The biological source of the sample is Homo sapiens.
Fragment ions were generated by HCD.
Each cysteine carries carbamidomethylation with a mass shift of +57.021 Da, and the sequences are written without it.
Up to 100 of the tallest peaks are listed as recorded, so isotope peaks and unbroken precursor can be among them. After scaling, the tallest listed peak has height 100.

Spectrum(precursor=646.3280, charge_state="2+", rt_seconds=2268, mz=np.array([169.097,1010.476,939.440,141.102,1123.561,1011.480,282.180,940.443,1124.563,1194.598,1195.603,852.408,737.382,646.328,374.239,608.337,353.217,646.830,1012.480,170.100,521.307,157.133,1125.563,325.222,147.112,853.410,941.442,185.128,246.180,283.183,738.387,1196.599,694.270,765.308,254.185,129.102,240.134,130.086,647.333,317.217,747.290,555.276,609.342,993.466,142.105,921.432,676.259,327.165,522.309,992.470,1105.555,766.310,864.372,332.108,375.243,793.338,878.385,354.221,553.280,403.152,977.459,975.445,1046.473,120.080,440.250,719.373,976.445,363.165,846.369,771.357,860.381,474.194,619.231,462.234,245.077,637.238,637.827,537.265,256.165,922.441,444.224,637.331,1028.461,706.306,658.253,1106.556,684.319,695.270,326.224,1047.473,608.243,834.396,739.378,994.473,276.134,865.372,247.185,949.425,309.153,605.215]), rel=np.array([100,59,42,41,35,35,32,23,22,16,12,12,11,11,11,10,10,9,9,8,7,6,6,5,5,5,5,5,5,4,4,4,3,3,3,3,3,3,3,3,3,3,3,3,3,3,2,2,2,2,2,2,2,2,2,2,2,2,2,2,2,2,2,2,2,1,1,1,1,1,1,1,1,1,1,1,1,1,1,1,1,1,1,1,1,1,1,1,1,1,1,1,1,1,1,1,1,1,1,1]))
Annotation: 147.112 (y1) | 246.180 (y2) | 317.217 (y3) | 374.239 (y4) | 521.307 (y5) | 608.337 (y6) | 737.382 (y7) | 852.408 (y8) | 939.440 (y9) | 1010.476 (y10) | 1123.561 (y11) | 1194.598 (y12) | 169.097 (b2) | 282.180 (b3) | 353.217 (b4) | 440.250 (b5) | 555.276 (b6) | 684.319 (b7) | 771.357 (b8) | 975.445 (b10) | 1046.473 (b11) | 129.102 (y1-H2O) | 130.086 (y1-NH3) | 719.373 (y7-H2O) | 834.396 (y8-H2O) | 921.432 (y9-H2O) | 992.470 (y10-H2O) | 1105.555 (y11-H2O) | 553.280 (y11-H2O²⁺) | 537.265 (b6-H2O) | 1028.461 (b11-H2O) | 141.102 (a2) | 254.185 (a3) | 325.222 (a4) | 646.328 (parent²⁺) | 157.133 (internal AI-CO) | 185.128 (internal AI) | 245.077 (internal DE) | 256.165 (internal AIA) | 276.134 (internal FGA) | 332.108 (internal SDE) | 363.165 (internal SFGA) | 120.080 (imm. F) | 142.105 (a2 M+1) | 170.100 (b2 M+1) | 247.185 (y2 M+1) | 283.183 (b3 M+1) | 326.224 (a4 M+1) | 354.221 (b4 M+1) | 375.243 (y4 M+1) | 522.309 (y5 M+1) | 609.342 (y6 M+1) | 646.830 (parent²⁺ M+1) | 647.333 (parent²⁺ M+2) | 738.387 (y7 M+1) | 853.410 (y8 M+1) | 922.441 (y9-H2O M+1) | 940.443 (y9 M+1) | 941.442 (y9 M+2) | 976.445 (b10 M+1) | 1011.480 (y10 M+1) | 1012.480 (y10 M+2) | 1047.473 (b11 M+1) | 1106.556 (y11-H2O M+1) | 1124.563 (y11 M+1) | 1125.563 (y11 M+2) | 1195.603 (y12 M+1) | 1196.599 (y12 M+2)
Call: PAIASDESFGAVK [99%]
Modifications: none | Calculated mass: 1290.6456 Da | Error: -3.2 ppm | Bond coverage: 12 of 12 | Protein: NAD kinase (NADK, O95544) | Location: 146-158 | Observed mass: 1290.641 Da | Residues whose order the peaks leave open: none